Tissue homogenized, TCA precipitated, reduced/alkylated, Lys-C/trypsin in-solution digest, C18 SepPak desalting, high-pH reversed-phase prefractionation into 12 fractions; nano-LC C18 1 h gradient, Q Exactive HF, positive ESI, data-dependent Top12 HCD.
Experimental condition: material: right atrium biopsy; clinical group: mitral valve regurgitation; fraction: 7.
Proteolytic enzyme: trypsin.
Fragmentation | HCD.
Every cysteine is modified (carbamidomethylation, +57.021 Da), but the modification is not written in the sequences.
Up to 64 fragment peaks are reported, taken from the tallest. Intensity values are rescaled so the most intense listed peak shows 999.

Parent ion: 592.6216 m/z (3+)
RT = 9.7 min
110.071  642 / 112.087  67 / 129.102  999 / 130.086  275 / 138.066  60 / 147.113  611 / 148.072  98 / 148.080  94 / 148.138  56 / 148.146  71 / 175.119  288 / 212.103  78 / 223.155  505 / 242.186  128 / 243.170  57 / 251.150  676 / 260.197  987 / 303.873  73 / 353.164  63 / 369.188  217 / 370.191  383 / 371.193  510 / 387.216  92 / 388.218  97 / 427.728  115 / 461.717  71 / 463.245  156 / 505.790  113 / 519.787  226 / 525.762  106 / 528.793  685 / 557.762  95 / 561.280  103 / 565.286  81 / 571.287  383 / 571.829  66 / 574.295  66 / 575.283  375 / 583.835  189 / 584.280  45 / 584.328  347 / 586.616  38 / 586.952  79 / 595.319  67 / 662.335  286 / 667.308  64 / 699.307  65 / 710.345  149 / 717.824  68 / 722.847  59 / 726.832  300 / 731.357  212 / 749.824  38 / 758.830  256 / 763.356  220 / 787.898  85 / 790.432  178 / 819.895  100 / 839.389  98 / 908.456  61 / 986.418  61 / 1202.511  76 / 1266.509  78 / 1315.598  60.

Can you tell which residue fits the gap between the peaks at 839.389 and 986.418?
Delta = 147.029; match: methionine (M) with oxidation (residue mass 147.035).

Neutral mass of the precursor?
1774.843 Da [(m/z − 1.00728) × 3].

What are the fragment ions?
110.071: imm(H), 129.102: y1-H2O, 130.086: y1-NH3, 147.113: y1, 223.155: a2, 242.186: y2-H2O, 243.170: y2-NH3, 251.150: b2, 260.197: y2, 557.762: b9++, 571.287: precursor-CH4SO+++, 584.280: b10-H2O++, 586.616: precursor-H2O+++, 586.952: precursor-H2O+++ 13C, 595.319: b5, 662.335: y6, 667.308: y12-CH4SO++, 699.307: y12++, 710.345: b6, 731.357: y13-CH4SO++, 749.824: b13-H2O++, 758.830: b13++, 763.356: y13++, 787.898: y14-CH4SO++, 790.432: y7, 819.895: y14++, 839.389: b7, 986.418: b8

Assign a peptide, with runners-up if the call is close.
HLKSEDEM[+15.9949]KASEDLK
Estimated probability: 99%

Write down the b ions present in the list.
b2, b5, b6, b7, b8, b9 and b13.

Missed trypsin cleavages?
n = 2; after K3 and K9.

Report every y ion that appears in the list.
y1, y2, y6, y7, y12, y13 and y14.

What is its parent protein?
Myoglobin (MB, P02144), residues 49 to 63.